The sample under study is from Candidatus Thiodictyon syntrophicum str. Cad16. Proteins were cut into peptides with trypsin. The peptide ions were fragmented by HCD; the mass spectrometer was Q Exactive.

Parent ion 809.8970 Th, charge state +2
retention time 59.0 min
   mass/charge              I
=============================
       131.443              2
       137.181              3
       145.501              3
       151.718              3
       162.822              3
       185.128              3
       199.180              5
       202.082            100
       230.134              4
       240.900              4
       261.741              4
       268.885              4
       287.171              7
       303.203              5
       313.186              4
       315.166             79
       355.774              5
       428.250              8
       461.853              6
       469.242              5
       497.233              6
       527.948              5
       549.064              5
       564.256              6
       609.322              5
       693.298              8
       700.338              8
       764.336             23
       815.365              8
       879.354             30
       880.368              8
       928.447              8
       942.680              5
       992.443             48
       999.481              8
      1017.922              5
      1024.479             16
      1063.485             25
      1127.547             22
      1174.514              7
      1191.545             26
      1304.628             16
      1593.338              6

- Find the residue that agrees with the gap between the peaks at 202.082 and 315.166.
  The spacing comes out at 113.084. That corresponds to leucine or isoleucine (L/I), residue mass 113.084.

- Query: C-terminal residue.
  Arginine, symbol R.

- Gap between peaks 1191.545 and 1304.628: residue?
  The residue matching the gap of 113.083 is leucine or isoleucine (L/I), residue mass 113.084.

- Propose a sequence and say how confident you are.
  1. SNIIQALDAEQM[+15.9949]NR	0.99

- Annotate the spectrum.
  564.256: y4
693.298: y5
764.336: y6
992.443: y8
1063.485: y9
1191.545: y10
1304.628: y11
202.082: b2
315.166: b3
428.250: b4
700.338: y6-64
815.365: y7-64
928.447: y8-64
999.481: y9-64
1127.547: y10-64
1174.514: y10-17
287.171: a3
185.128: internal AL
313.186: internal IQA

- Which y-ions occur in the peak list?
  y4, y5, y6, y8, y9, y10 and y11.